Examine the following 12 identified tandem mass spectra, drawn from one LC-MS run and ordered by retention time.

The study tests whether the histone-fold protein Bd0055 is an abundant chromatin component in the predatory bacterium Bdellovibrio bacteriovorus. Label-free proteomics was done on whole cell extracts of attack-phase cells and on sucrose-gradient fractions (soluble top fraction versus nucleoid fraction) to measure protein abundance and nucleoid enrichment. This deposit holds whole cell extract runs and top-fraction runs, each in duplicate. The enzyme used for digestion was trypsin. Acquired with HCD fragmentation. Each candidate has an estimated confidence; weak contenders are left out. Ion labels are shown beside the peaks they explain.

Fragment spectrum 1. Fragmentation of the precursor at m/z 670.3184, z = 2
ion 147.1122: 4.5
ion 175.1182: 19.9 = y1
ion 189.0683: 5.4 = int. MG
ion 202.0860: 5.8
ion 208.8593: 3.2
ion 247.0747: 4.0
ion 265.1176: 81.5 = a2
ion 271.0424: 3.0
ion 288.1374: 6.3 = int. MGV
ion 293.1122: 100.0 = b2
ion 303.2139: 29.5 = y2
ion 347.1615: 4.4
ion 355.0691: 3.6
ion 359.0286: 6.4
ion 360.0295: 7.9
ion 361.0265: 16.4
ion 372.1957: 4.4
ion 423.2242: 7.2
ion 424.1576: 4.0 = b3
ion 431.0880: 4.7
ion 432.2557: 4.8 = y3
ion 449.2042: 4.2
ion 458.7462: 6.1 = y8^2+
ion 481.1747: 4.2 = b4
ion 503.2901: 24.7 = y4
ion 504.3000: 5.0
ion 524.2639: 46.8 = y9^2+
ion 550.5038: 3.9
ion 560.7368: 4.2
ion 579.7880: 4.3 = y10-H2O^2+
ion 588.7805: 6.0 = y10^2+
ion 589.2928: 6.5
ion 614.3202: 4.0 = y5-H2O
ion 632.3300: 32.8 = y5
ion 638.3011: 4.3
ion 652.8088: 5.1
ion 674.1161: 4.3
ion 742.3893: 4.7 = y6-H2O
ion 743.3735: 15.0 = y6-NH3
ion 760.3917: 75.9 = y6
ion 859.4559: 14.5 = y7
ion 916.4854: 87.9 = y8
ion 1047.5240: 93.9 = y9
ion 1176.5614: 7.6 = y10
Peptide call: YEMGVQEAEKR
Posterior probability: 99%
Chemical formula: C56H90N16O20S
Cleavages seen: 10 of 10
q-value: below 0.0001

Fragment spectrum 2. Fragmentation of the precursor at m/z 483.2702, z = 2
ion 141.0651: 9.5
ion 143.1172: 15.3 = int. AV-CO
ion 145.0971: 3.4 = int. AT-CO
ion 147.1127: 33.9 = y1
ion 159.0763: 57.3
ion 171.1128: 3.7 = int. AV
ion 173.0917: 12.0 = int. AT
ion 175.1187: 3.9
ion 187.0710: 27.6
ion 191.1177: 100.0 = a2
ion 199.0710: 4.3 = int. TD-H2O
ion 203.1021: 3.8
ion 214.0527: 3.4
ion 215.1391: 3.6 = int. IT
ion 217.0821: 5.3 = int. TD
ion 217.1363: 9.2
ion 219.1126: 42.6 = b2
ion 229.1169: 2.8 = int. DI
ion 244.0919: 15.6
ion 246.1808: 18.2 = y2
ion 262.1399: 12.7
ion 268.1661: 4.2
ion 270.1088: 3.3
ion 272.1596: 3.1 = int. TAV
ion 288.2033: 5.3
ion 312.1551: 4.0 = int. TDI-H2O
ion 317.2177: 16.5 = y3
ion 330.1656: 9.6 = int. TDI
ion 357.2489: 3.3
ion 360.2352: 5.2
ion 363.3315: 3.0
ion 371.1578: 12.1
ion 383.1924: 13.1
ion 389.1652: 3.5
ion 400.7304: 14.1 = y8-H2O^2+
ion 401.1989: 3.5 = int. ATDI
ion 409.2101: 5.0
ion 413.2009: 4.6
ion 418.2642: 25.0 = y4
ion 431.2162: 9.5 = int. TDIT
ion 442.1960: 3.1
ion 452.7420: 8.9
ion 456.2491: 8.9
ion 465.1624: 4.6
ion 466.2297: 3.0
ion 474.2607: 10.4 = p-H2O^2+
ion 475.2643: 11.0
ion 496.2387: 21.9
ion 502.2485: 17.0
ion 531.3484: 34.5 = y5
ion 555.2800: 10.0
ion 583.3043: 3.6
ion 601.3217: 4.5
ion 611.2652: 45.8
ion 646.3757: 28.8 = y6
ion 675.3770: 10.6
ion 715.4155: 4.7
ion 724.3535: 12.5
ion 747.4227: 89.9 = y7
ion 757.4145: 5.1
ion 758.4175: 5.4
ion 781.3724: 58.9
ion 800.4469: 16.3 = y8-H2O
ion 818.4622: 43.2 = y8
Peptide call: FATDITAVK
Posterior probability: 99%
Chemical formula: C44H72N10O14
Cleavages seen: 8 of 8
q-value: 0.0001
Likely also present: DAGIDSFDK [z=2] - 187.0710 -> b2; 244.0919 -> b3; 262.1399 -> y2; 409.2101 -> y3; 496.2387 -> y4; 611.2652 -> y5; 724.3535 -> y6; 781.3724 -> y7

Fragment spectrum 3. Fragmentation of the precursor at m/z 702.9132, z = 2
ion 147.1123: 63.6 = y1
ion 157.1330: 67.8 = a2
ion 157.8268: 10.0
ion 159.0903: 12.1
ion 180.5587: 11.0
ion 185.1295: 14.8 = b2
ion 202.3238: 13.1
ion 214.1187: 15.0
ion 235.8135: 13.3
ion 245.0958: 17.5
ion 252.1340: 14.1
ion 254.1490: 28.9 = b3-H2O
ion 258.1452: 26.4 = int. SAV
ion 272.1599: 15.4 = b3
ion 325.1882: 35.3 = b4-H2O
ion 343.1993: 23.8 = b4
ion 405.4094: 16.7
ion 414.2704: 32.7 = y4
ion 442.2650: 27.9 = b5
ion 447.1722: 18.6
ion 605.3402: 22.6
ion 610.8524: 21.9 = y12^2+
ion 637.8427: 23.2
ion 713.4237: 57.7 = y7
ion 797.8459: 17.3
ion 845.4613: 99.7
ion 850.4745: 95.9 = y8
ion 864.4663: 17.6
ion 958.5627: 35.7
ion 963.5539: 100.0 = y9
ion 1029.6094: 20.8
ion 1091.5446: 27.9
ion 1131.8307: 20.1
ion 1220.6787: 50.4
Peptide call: AISAVIHGLEGPIK
Posterior probability: 99%
Chemical formula: C64H109N17O18
Cleavages seen: 8 of 13
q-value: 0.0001

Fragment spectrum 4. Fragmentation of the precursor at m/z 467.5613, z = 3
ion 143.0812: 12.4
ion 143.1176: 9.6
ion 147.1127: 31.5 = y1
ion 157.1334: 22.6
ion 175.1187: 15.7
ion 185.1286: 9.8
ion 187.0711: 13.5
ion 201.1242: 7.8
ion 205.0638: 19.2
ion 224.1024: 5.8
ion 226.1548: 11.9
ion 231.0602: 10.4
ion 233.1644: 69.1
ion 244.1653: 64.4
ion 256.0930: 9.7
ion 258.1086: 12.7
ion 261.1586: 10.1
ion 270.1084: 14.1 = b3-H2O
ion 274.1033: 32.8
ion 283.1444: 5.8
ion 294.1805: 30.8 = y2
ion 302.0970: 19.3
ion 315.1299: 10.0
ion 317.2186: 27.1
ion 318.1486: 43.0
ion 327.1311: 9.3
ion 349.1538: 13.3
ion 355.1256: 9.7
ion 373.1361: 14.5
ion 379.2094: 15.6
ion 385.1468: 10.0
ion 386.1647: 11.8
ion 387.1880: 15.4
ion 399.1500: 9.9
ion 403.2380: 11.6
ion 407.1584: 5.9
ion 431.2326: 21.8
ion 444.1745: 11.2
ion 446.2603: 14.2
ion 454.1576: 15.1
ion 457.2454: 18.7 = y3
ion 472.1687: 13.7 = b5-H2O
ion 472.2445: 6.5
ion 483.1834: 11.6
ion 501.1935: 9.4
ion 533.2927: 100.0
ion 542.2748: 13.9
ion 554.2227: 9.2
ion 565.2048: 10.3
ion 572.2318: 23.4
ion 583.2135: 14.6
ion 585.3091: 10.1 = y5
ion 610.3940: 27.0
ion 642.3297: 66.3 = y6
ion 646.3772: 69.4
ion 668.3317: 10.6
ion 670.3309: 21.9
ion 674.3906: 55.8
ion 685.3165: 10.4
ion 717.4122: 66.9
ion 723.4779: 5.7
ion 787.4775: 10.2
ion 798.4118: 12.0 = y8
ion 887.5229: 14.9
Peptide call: ESASDLGVGGAYFK
Posterior probability: 90%
Chemical formula: C62H93N15O22
Cleavages seen: 6 of 13
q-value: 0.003
Likely also present: AADDAAGLAISEGLK [z=3] - 143.0812 -> b2; 258.1086 -> b3; 317.2186 -> y3; 373.1361 -> b4; 444.1745 -> b5; 446.2603 -> y4; 533.2927 -> y5; 572.2318 -> b7; 646.3772 -> y6; 685.3165 -> b8; 717.4122 -> y7; 887.5229 -> y9

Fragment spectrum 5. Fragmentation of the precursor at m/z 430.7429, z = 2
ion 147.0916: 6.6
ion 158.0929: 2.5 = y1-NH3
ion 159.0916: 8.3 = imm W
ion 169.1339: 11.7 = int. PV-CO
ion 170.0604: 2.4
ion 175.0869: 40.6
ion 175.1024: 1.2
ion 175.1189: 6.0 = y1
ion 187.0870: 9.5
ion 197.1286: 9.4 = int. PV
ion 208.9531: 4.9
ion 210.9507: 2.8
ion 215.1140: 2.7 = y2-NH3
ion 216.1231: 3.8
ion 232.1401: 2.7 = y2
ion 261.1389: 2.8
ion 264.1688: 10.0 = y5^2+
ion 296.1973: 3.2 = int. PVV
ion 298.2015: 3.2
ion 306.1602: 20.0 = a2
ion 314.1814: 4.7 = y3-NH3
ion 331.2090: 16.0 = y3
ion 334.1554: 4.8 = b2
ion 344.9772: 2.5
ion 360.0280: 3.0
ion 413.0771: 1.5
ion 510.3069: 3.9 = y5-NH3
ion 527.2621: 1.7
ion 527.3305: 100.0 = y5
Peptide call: FWPVVGR
Posterior probability: 95%
Chemical formula: C43H61N11O8
Cleavages seen: 4 of 6
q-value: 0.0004

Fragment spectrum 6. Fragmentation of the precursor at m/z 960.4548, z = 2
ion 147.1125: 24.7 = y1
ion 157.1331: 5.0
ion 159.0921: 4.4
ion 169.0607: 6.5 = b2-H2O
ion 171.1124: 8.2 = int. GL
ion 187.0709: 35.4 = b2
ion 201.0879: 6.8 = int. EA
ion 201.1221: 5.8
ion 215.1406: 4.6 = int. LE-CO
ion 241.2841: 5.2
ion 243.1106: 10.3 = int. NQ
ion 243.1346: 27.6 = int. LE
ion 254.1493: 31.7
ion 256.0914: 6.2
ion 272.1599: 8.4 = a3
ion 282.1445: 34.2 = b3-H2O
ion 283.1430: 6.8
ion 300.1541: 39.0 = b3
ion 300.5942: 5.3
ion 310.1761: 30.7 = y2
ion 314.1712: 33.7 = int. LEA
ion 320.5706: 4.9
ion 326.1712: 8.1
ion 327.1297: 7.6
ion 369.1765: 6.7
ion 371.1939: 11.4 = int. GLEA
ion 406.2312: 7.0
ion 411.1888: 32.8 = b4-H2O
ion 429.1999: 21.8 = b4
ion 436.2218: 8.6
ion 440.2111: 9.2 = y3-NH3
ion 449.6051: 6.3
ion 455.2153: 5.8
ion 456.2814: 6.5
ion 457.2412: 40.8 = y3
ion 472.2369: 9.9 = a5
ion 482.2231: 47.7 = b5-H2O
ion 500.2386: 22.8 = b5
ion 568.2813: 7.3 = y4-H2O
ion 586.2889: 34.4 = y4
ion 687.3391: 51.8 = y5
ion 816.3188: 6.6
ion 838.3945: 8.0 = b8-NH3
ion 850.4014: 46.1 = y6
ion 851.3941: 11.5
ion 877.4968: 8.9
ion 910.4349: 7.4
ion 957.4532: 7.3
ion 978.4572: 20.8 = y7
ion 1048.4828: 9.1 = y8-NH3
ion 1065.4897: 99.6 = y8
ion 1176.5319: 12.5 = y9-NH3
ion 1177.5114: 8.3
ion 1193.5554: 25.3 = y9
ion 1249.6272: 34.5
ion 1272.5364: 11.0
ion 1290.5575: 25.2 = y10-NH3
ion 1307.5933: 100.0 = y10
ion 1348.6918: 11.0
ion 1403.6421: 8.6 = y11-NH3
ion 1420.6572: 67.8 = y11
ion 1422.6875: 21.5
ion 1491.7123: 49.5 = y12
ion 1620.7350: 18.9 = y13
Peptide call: EGLEALNQSQYTEFYK
Posterior probability: 99%
Chemical formula: C86H126N20O30
Cleavages seen: 14 of 15
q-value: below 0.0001

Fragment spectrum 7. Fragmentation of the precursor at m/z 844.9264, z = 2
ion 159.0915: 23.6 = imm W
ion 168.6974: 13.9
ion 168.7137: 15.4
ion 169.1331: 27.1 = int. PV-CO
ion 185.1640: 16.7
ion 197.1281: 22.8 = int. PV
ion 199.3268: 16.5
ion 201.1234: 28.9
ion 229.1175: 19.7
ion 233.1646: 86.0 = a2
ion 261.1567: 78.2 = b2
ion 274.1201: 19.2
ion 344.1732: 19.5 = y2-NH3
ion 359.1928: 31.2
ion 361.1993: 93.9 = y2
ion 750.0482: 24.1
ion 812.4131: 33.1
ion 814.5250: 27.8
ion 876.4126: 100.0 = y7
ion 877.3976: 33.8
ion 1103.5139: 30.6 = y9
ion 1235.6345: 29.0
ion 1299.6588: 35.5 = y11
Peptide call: FIEPVVQPM(+15.99)GVDWR
Posterior probability: 90%
Chemical formula: C78H117N19O21S
Cleavages seen: 5 of 13
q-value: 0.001

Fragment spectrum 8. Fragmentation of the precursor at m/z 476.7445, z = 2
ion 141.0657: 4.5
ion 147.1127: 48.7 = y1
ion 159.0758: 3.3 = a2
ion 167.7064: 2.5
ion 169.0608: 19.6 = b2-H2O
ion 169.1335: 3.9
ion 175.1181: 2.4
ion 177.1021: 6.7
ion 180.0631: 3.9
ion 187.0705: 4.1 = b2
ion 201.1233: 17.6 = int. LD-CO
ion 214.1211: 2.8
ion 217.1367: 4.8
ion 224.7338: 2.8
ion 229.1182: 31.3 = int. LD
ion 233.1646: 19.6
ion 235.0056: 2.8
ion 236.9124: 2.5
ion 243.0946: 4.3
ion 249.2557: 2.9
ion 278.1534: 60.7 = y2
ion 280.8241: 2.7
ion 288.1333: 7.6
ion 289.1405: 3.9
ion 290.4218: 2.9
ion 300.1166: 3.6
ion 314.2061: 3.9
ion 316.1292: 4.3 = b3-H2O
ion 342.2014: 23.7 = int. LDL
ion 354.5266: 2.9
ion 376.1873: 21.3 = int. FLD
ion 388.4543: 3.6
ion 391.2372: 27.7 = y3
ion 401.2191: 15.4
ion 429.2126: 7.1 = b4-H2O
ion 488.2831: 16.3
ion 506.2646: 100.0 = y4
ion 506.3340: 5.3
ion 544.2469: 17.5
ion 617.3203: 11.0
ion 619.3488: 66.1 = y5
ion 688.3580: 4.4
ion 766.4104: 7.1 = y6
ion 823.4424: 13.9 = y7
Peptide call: EGFLDLMK
Posterior probability: 99%
Chemical formula: C43H69N9O13S
Cleavages seen: 7 of 7
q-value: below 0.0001

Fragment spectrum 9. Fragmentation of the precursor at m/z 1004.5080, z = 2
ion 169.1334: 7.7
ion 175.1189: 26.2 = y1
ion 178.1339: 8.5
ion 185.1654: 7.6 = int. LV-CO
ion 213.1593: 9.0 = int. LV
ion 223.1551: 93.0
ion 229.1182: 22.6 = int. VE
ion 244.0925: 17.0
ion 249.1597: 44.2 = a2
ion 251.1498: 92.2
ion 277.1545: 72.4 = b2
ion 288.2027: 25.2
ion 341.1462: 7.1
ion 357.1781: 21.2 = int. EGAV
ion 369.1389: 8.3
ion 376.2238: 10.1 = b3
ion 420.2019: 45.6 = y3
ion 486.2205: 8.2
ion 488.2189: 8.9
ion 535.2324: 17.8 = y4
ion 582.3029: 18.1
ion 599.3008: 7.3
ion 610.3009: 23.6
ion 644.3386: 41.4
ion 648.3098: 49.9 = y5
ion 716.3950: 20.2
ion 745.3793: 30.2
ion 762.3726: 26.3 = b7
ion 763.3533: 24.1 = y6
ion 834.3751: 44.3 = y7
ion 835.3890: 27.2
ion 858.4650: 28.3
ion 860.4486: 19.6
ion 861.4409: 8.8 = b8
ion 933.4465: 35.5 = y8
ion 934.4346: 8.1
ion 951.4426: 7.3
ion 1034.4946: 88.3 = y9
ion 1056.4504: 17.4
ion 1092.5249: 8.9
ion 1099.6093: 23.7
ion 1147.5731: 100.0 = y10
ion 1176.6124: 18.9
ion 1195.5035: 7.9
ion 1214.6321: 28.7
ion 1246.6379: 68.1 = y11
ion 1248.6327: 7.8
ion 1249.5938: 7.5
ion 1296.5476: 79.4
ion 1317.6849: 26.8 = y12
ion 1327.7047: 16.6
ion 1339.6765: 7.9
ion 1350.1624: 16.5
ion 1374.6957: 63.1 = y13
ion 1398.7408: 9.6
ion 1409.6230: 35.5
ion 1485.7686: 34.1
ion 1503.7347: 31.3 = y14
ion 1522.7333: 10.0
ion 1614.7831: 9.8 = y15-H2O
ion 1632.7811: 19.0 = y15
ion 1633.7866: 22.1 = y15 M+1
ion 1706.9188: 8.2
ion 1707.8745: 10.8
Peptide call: YLVEEGAVITVADIDMNR
Posterior probability: 99%
Chemical formula: C87H142N22O30S
Cleavages seen: 15 of 17
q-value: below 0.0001
Likely also present: IMNELITDEDWAEFQR [z=2] - 488.2189 -> b4; 1195.5035 -> y9; 1296.5476 -> y10; 1409.6230 -> y11

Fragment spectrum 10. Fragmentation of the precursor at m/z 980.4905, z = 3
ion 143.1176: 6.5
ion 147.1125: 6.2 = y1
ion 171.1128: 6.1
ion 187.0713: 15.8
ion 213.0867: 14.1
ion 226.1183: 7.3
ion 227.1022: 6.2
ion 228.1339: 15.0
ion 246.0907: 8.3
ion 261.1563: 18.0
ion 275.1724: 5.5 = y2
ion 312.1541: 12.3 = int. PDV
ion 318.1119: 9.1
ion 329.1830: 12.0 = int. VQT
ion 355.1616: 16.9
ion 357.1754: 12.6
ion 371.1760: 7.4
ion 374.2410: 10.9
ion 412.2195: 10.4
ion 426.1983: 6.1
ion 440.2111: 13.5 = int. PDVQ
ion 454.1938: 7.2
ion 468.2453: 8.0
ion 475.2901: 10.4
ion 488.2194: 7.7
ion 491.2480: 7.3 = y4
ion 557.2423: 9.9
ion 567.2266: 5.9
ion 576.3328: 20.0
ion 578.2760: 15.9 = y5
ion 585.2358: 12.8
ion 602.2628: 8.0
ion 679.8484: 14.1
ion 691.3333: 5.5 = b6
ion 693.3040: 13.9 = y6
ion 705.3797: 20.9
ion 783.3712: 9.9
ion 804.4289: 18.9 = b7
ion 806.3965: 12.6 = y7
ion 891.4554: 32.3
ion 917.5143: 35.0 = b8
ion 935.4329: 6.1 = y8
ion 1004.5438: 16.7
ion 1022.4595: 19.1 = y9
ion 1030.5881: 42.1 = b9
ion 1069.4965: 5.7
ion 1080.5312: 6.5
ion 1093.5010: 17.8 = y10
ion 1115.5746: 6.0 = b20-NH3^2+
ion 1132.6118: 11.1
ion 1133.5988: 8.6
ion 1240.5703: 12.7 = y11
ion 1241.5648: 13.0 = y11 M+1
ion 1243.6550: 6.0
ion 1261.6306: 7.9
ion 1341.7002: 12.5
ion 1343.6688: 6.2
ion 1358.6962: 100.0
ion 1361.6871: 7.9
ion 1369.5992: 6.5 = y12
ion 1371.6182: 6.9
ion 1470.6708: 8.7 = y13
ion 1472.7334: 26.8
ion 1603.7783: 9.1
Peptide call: KGQYDVLILPDVQTEFASELDSSEQK
Posterior probability: 99%
Chemical formula: C129H203N31O47
Cleavages seen: 16 of 25
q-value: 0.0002
Likely also present: GLGEMNPEQLWETTLNK [z=2] - 171.1128 -> b2; 228.1339 -> b3; 261.1563 -> y2; 357.1754 -> b4; 374.2410 -> y3; 475.2901 -> y4; 488.2194 -> b5; 576.3328 -> y5; 602.2628 -> b6; 705.3797 -> y6; 891.4554 -> y7; 1004.5438 -> y8; 1069.4965 -> b10; 1358.6962 -> y11; 1472.7334 -> y12; 1603.7783 -> y13

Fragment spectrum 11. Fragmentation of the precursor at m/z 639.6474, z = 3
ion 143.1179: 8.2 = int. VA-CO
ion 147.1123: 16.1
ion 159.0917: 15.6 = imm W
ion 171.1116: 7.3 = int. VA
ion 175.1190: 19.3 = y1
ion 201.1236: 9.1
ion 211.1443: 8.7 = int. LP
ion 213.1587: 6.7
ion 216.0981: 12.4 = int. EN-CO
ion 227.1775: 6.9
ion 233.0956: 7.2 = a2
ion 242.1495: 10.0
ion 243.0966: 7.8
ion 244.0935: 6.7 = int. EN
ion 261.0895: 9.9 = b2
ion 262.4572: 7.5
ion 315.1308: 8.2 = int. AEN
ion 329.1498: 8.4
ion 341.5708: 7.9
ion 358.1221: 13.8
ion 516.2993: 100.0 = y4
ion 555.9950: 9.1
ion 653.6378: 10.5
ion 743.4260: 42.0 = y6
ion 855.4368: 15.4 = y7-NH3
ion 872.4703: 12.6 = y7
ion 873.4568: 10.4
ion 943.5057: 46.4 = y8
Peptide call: MEWTPTEVAENLPMLR
Posterior probability: 90%
Chemical formula: C84H133N21O26S2
Cleavages seen: 6 of 15
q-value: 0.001

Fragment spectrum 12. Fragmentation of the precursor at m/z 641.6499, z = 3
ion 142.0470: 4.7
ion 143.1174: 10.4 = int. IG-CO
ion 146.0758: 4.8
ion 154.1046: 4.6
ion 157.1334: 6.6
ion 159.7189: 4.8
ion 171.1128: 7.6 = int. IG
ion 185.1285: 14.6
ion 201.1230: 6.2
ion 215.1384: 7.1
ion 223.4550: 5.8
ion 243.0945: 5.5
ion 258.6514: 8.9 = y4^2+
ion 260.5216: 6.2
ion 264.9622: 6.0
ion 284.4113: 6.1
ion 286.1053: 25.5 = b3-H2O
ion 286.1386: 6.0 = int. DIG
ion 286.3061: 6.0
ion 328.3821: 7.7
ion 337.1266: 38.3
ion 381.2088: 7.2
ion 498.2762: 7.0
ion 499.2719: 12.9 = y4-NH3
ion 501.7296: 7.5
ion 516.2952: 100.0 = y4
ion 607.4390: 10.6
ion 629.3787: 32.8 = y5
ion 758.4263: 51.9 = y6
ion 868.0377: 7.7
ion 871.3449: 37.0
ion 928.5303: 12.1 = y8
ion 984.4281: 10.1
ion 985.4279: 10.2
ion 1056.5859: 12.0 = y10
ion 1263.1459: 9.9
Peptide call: DSTMGFDIGAGLEIPLMR
Posterior probability: 90%
Chemical formula: C83H135N21O27S2
Cleavages seen: 5 of 17
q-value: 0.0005